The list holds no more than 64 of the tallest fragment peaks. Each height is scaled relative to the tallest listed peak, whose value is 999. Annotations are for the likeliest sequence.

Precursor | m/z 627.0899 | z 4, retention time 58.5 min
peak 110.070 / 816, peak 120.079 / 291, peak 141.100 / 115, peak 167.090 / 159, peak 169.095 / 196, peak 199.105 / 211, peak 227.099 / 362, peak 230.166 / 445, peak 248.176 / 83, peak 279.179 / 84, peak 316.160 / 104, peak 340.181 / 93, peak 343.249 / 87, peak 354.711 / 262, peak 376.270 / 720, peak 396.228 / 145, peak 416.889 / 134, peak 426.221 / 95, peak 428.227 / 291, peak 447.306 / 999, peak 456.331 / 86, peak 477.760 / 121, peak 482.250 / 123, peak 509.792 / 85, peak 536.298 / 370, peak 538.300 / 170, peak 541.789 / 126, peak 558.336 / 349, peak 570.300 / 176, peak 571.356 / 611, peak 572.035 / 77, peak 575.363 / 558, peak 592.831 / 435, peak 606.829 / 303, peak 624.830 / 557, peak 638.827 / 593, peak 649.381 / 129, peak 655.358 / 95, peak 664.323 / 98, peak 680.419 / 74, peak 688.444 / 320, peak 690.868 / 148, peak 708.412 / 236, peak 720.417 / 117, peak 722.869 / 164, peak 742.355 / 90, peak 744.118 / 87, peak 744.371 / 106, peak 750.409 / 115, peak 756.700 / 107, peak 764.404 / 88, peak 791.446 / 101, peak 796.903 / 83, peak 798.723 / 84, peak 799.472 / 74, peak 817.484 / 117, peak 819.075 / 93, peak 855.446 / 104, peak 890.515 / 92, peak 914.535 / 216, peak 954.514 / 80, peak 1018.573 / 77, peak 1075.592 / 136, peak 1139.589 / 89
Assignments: [(376.270, "y1 +K[TMT6plex]"), (447.306, "y2 +A"), (575.363, "y3 +Q"), (688.444, "y4 +L"), (817.484, "y5 +E"), (914.535, "y6 +P"), (343.249, "b1 +[TMT6plex]-L"), (456.331, "b2 +I"), (571.356, "b3 +D"), (708.412, "b4 +H"), (354.711, "b4²⁺"), (855.446, "b5 +M[Oxidation]"), (428.227, "b5²⁺"), (954.514, "b6 +V"), (477.760, "b6²⁺"), (541.789, "b7²⁺ +Q"), (1139.589, "b8 +G"), (570.300, "b8²⁺"), (638.827, "b9²⁺ +H"), (426.221, "b9³⁺"), (722.869, "b11²⁺ +PA"), (482.250, "b11³⁺"), (558.336, "y3-NH3"), (799.472, "y5-H2O"), (791.446, "b5-CH4SO"), (890.515, "b6-CH4SO"), (1018.573, "b7-CH4SO"), (1075.592, "b8-CH4SO"), (680.419, "a4"), (141.100, "internal PA-CO"), (169.095, "internal PA"), (199.105, "internal PE-CO"), (227.099, "internal PE"), (316.160, "internal PAF"), (340.181, "internal PEL"), (110.070, "imm H"), (120.079, "imm F"), (230.166, "tag ion")]
Possible identities:
1. [TMT6plex]-LIDHM[Oxidation]VQGHPAFPELQAK[TMT6plex] | 99%
Chemical formula: C108[13C]8H183N27[15N]2O30S
Monoisotopic mass: 2504.3615 Da
Precursor error: -12.4 ppm
Explained intensity: 71%
Cleavages seen: 16 of 17
From protein: FGGY carbohydrate kinase domain-containing protein (Fggy, A2AJL3)
Position in protein: 338-355
Protein's organism: Mus musculus
Observed mass: 2504.330 Da
Order not shown by the fragments: P10-A11

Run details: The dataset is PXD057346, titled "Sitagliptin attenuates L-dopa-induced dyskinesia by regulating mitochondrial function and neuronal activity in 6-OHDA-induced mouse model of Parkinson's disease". Biological source: Mus musculus. Conditions of this sample: run type: fraction series; material: striatum; mixed conditions: vehicle + L-dopa and sitagliptin + L-dopa; fraction: fraction 07. The peptides result from digestion with trypsin. The mass spectrometer used was Orbitrap Exploris 240, with HCD as the fragmentation method.